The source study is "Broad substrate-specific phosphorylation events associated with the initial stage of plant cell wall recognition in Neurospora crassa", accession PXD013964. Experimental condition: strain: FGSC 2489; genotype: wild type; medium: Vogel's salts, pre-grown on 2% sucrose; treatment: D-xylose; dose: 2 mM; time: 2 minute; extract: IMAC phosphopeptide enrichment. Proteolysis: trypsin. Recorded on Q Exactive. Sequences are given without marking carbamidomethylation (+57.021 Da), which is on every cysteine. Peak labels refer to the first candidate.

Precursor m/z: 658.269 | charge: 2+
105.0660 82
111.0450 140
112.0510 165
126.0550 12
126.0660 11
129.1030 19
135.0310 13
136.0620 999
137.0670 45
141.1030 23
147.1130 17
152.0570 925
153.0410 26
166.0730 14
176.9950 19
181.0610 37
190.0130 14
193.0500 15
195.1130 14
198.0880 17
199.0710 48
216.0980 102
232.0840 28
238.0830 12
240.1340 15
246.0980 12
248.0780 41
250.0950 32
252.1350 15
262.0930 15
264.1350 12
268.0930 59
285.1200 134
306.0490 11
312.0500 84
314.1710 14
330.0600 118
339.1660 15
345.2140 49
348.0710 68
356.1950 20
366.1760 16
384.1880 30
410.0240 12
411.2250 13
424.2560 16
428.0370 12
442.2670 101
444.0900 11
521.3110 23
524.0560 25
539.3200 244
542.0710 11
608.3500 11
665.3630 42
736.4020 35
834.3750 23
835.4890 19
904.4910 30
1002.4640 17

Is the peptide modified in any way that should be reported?
Yes; phosphorylation on S3 and phosphorylation on S7.

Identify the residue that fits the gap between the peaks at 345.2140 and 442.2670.
Observed 97.0530, residue mass 97.0528, matched to proline (P).

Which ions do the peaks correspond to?
m/z 129.1030: y1-H2O
m/z 147.1130: y1
m/z 198.0880: b2-H2O
m/z 199.0710: b2-NH3
m/z 216.0980: b2
m/z 285.1200: b3-H3PO4
m/z 345.2140: y3
m/z 384.1880: b4-H3PO4
m/z 424.2560: y4-H2O
m/z 442.2670: y4
m/z 521.3110: y5-H2O
m/z 539.3200: y5
m/z 665.3630: y7-H3PO4
m/z 736.4020: y8-H3PO4
m/z 834.3750: y8
m/z 1002.4640: y10-H3PO4

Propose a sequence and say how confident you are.
SQS(+79.97)VAGS(+79.97)PPPTK, confident, 99%

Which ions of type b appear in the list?
b2.